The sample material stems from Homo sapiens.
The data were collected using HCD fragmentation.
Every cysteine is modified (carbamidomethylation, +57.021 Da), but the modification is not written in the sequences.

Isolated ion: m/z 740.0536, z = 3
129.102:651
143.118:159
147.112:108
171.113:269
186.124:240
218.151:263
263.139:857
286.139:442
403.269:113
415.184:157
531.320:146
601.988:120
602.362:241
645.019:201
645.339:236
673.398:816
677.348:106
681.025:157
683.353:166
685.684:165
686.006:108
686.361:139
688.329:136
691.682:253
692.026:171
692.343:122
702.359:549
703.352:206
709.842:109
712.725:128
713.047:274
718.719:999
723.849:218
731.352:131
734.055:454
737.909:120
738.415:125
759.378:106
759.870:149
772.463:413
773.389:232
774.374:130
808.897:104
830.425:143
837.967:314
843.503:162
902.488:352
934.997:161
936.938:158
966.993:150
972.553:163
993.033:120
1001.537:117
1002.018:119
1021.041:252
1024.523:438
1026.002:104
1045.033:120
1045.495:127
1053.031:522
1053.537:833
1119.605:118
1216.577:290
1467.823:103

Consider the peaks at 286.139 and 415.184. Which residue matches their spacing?
Delta = 129.045; match: glutamate (E) (residue mass 129.043).

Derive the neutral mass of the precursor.
2217.139 Da, i.e. (m/z − 1.00728) × 3.

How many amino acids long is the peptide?
21 residues long.

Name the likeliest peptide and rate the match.
LGDEETVRKAM(ox)EAVAAQGKAK (confident, 99%)

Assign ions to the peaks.
718.719 prec-CH4SO³⁺
1053.537 y20²⁺+i
673.398 y7
129.102 y1-H2O
702.359 y20³⁺
1053.031 y20²⁺
734.055 prec-H2O³⁺
286.139 b3
1024.523 y19²⁺
772.463 y8
902.488 y17²⁺
837.967 y16²⁺
171.113 b2
218.151 y2
1021.041 y20-CH4SO²⁺
602.362 y6
186.124 internal GK
773.389 b14²⁺
723.849 b13²⁺
683.353 y19³⁺
972.553 y10
843.503 y9
143.118 a2
415.184 b4
531.320 y5
688.329 b12²⁺
738.415 y14²⁺+i
737.909 y14²⁺
403.269 y4
147.112 y1
808.897 b15²⁺